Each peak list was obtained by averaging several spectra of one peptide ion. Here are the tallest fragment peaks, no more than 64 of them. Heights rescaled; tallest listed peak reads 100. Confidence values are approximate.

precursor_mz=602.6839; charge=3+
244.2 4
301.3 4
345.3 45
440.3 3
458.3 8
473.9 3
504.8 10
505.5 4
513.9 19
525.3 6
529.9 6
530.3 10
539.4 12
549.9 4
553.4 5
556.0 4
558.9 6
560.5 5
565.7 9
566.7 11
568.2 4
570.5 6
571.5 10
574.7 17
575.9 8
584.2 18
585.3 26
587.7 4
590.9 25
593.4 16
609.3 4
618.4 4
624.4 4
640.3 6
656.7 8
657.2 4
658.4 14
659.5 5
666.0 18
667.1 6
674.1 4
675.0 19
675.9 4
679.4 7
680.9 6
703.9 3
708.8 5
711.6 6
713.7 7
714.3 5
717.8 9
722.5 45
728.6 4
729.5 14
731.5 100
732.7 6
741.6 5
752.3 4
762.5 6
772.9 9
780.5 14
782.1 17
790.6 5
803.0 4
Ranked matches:
1) ITHVDLTPSLASILTPK: secure
Modified residues: none
Formula: C82H140N20O25
Calculated monoisotopic mass: 1805.0299 Da
Share of listed intensity explained: 54%
Bonds covered: 8 of 16
Protein: Hydroxamate-type ferrichrome siderophore peptide synthetase (sib1, Q9P7T1)
Species: Schizosaccharomyces pombe
Assigned peaks:
244.2 4 y2+
301.3 4 unassigned
345.3 45 y3+
440.3 3 unassigned
458.3 8 y4+
473.9 3 unassigned
504.8 10 unassigned
505.5 4 unassigned
513.9 19 y10++
525.3 6 unassigned
529.9 6 unassigned
530.3 10 unassigned
539.4 12 b10++
549.9 4 unassigned
553.4 5 unassigned
556.0 4 unassigned
558.9 6 unassigned
560.5 5 unassigned
565.7 9 unassigned
566.7 11 unassigned
568.2 4 unassigned
570.5 6 unassigned
571.5 10 y5+
574.7 17 b11++
575.9 8 unassigned
584.2 18 unassigned
585.3 26 unassigned
587.7 4 unassigned
590.9 25 unassigned
593.4 16 unassigned
609.3 4 unassigned
618.4 4 unassigned
624.4 4 unassigned
640.3 6 unassigned
656.7 8 unassigned
657.2 4 unassigned
658.4 14 y6+
659.5 5 y6+ isotope
666.0 18 b13-H2O++
667.1 6 unassigned
674.1 4 unassigned
675.0 19 b13++
675.9 4 unassigned
679.4 7 b6+
680.9 6 unassigned
703.9 3 unassigned
708.8 5 unassigned
711.6 6 unassigned
713.7 7 unassigned
714.3 5 unassigned
717.8 9 unassigned
722.5 45 b14-H2O++
728.6 4 unassigned
729.5 14 y7+
731.5 100 b14++
732.7 6 unassigned
741.6 5 unassigned
752.3 4 unassigned
762.5 6 b7-H2O+
772.9 9 unassigned
780.5 14 b7+
782.1 17 b15++
790.6 5 unassigned
803.0 4 unassigned

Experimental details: In terms of species, the sample is from Schizosaccharomyces pombe. Acquired with CID fragmentation. Fragment m/z values are accurate only to about 0.5.